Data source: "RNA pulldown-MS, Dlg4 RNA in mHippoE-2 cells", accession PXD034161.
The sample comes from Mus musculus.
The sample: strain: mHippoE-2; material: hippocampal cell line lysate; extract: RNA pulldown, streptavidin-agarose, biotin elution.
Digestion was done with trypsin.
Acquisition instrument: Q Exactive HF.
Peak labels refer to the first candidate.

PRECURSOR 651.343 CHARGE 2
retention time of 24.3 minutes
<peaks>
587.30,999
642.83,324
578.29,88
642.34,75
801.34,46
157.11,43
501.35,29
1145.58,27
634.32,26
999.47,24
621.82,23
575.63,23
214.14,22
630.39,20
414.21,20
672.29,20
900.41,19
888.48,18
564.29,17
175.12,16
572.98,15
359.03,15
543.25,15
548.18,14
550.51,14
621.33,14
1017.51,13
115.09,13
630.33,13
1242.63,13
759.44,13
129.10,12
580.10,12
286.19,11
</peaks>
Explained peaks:
* 501.35 = y4
* 630.39 = y5
* 759.44 = y6
* 888.48 = y7
* 1017.51 = y8
* 1145.58 = y9
* 414.21 = b3
* 543.25 = b4
* 672.29 = b5
* 801.34 = b6
* 900.41 = b7
* 999.47 = b8
* 578.29 = b9++
* 129.10 = y1-H2O
* 286.19 = y2-NH3
* 564.29 = y9-H2O++
* 642.34 = prec-H2O++
* 642.83 = prec-NH3++
Possible sequences:
1. RQEEEEVVRK	very high, 99%
PTMs: none
Chemical formula: C53H92N18O20
Monoisotopic mass: 1300.6735 Da
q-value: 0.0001
Protein: YTH domain-containing family protein 1 (Ythdf1, P59326)
Location: 542-551
Organism: Mus musculus
Precursor neutral mass: 1300.671 Da
Residues whose order the peaks leave open: none